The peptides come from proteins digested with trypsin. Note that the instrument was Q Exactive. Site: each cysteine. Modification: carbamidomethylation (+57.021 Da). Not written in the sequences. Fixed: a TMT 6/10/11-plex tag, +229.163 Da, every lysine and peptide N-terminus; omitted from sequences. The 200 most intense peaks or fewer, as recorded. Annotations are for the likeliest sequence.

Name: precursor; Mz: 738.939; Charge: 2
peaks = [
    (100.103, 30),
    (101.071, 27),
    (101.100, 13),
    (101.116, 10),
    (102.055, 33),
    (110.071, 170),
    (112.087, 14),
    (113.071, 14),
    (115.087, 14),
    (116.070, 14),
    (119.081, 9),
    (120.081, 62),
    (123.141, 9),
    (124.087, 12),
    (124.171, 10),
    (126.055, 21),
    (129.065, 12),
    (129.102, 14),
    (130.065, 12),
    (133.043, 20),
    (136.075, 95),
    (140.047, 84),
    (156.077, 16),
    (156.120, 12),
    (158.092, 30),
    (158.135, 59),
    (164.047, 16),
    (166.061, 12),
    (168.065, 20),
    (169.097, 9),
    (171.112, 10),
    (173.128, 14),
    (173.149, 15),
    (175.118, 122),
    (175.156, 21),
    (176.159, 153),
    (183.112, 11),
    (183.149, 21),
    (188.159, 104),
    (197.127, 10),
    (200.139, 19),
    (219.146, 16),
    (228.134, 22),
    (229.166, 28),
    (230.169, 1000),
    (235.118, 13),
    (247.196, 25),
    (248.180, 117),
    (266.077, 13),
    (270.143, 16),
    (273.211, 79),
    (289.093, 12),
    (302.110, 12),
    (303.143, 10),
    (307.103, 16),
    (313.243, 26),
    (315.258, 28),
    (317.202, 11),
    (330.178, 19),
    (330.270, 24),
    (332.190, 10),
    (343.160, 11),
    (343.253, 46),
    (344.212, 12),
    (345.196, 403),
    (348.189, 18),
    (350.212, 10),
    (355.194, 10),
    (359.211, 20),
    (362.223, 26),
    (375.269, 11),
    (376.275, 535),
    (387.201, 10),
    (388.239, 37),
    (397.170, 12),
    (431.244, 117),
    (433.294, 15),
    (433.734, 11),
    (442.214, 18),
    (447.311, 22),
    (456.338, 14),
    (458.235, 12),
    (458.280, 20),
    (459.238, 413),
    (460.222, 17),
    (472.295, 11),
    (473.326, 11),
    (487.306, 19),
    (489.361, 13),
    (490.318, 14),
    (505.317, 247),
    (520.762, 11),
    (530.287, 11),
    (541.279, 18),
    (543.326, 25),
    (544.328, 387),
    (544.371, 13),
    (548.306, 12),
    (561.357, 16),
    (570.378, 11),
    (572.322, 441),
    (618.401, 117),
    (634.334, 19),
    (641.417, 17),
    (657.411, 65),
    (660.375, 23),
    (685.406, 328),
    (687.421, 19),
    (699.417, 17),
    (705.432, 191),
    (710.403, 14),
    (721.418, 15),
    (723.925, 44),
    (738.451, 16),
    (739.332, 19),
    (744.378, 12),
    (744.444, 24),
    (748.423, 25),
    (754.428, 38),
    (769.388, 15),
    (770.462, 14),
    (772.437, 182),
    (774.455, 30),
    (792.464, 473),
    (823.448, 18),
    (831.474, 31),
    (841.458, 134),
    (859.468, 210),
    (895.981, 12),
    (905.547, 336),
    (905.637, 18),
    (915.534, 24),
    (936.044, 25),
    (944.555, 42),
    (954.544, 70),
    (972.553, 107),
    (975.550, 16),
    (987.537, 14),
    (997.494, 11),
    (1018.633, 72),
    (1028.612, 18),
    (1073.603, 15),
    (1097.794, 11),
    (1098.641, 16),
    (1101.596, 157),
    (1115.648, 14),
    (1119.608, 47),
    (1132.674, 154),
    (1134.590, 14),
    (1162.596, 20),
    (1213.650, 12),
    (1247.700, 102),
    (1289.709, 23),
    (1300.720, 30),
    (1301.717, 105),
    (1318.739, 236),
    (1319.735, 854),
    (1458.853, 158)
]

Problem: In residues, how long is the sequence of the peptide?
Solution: It has 9 residues.

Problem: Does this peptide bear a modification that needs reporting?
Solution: No, nothing to report.

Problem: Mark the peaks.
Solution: 376.275 -> y1 +K; 505.317 -> y2 +E; 618.401 -> y3 +I; 705.432 -> y4 +S; 792.464 -> y5 +S; 905.547 -> y6 +L; 1018.633 -> y7 +I; 1132.674 -> y8 +N; 345.196 -> b1 +D; 459.238 -> b2 +N; 572.322 -> b3 +I; 685.406 -> b4 +L; 772.437 -> b5 +S; 859.468 -> b6 +S; 972.553 -> b7 +I; 1101.596 -> b8 +E; 487.306 -> y2-H2O; 687.421 -> y4-H2O; 344.212 -> y4-H2O++; 774.455 -> y5-H2O; 1115.648 -> y8-NH3; 442.214 -> b2-NH3; 754.428 -> b5-H2O; 841.458 -> b6-H2O; 954.544 -> b7-H2O; 317.202 -> a1; 431.244 -> a2; 544.328 -> a3; 657.411 -> a4; 744.444 -> a5; 831.474 -> a6; 944.555 -> a7; 1073.603 -> a8; 200.139 -> internal-NI-CO; 228.134 -> internal-NI; 102.055 -> imm E; 230.169 -> cleaved tag

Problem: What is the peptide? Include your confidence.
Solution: DNILSSIEK - 99%

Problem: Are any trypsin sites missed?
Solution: None.

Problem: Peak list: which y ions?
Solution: y1, y2, y3, y4, y5, y6, y7 and y8.

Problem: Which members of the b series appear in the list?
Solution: b1, b2, b3, b4, b5, b6, b7 and b8.